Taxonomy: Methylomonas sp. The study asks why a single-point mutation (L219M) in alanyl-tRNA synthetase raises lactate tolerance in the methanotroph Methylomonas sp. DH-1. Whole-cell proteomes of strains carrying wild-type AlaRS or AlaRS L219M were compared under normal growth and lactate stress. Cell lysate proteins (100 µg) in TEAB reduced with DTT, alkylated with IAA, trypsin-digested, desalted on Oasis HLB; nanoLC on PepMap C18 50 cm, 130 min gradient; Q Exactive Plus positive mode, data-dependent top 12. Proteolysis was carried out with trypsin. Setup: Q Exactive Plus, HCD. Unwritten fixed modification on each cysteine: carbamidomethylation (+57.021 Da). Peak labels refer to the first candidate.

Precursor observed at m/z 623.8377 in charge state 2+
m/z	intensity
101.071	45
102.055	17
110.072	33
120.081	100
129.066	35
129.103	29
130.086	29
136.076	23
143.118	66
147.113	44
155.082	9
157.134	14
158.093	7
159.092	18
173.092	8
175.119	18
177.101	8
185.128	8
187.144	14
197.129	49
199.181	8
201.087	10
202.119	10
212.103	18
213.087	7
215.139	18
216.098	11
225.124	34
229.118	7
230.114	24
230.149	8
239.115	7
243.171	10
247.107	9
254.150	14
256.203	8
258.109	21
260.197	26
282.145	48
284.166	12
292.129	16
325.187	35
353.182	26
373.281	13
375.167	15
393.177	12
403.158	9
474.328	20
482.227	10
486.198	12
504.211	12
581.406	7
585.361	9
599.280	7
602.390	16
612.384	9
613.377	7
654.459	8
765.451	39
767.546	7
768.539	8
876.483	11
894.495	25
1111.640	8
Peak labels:
147.113: y(1) +K
260.197: y(2) +L
373.281: y(3) +L
474.328: y(4) +T
602.390: y(5) +Q
765.451: y(6) +Y
894.495: y(7) +E
225.124: b(2) +[-17.0265]-QI
282.145: b(3) +G
353.182: b(4) +A
482.227: b(5) +E
129.103: y(1)-18
130.086: y(1)-17
243.171: y(2)-17
585.361: y(5)-17
876.483: y(7)-18
197.129: a(2)
254.150: a(3)
325.187: a(4)
258.109: int GAE
375.167: int YQT-18
393.177: int YQT
101.071: imm(Q)
102.055: imm(E)
136.076: imm(Y)
Candidate sequences:
1. [-17.0265]-QIGAEYQTLLK: 99%
Chemical formula: C57H91N13O18
Precursor mass error: +0.3 ppm
Intensity explained: 51%
Backbone bonds with an ion: 9 of 10
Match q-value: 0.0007
Protein: DNA repair protein (A1507_07985, A0A177NMQ8)
Position in protein: 590-600
Stretches of unproven order: Q1-I2